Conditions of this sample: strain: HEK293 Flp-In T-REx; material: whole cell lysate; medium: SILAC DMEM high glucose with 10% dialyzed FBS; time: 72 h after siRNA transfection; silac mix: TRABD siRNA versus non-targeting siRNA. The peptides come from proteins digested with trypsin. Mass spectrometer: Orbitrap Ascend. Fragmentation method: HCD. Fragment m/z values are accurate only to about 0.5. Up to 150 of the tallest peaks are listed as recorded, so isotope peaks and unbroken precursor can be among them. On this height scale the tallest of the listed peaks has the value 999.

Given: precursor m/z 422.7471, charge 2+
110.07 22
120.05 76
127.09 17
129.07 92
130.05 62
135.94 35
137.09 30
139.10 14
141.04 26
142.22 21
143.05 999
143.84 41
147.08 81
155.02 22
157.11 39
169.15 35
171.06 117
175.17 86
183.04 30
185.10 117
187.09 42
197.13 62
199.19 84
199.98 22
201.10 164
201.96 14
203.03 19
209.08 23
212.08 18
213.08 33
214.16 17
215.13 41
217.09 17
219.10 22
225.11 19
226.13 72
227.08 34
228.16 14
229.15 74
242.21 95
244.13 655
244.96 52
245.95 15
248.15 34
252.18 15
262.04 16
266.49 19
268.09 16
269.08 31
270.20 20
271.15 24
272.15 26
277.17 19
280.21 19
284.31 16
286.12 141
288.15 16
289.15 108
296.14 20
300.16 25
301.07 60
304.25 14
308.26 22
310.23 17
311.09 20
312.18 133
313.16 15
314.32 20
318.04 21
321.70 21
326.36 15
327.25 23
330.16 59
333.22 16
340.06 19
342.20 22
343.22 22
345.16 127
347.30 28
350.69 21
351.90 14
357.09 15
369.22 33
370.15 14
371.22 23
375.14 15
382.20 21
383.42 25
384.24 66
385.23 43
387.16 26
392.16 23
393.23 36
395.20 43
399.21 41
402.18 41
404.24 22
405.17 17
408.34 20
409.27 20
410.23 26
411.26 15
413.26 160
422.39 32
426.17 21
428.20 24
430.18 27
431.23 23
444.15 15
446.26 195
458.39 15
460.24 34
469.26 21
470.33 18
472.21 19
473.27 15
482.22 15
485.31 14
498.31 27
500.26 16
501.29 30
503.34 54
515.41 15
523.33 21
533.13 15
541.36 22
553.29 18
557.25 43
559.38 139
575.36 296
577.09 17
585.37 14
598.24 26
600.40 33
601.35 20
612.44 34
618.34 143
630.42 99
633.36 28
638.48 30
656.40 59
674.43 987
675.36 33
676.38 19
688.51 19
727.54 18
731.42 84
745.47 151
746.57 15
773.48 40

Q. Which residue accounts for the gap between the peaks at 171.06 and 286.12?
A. Subtraction gives 115.06, which matches the residue mass of aspartate (D) (115.03).

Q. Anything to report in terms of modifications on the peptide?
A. No, there is none to report.

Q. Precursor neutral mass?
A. Using (m/z − 1.00728) × 2, the mass is 843.480 Da.

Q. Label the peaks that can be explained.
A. 175.17 is y1 +R, 345.16 is y3 +GI, 446.26 is y4 +T, 559.38 is y5 +L, 674.43 is y6 +D, 745.47 is y7 +A, 171.06 is b2 +VA, 286.12 is b3 +D, 399.21 is b4 +L, 557.25 is b6 +TG, 157.11 is y1-18, 327.25 is y3-18, 541.36 is y5-18, 656.40 is y6-18, 143.05 is a2, 675.36 is y6+i, 746.57 is y7+i

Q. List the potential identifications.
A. VADLTGIR [99%]

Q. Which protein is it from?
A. Leucine-rich repeat-containing protein 14B (LRRC14B, A6NHZ5), residues 109 to 116.

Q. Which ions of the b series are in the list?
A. b2, b3, b4 and b6.